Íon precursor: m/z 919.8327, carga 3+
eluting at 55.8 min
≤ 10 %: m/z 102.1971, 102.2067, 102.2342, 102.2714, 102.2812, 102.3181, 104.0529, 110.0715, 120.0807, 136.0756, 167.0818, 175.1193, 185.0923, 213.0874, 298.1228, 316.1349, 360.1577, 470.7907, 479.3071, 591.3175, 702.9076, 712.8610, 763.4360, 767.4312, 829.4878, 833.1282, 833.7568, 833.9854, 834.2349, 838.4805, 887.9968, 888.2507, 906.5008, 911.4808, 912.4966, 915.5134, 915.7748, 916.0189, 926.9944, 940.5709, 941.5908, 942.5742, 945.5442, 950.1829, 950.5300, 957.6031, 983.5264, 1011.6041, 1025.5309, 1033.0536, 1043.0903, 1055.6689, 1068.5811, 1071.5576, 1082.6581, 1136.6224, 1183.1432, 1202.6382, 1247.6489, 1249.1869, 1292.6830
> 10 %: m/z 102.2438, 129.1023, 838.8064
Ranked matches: {"GADPESVGRLLEEAYAAAPFVRLLGR": "60%"}
Peaks accounted for:
175.1193,y1
957.6031,y8
479.3071,y8++
702.9076,y13++
767.4312,y14++
838.8064,y23+++
712.8610,b14++
940.5709,y8-NH3
470.7907,y8-NH3++
1011.6041,y9-NH3
1082.6581,y10-NH3
1043.0903,y19-NH3++
1249.1869,y23-NH3++
120.0807,imm F
136.0756,imm Y

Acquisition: Taxonomy: Akkermansia muciniphila ATCC BAA-835. Recorded for this sample: strain: MucT (ATCC BAA-835); material: cells; medium: basal medium; treatment: vehicle control; time: 21 h. Protease: trypsin. MS instrument: Orbitrap Exploris 480 | fragmentation: HCD.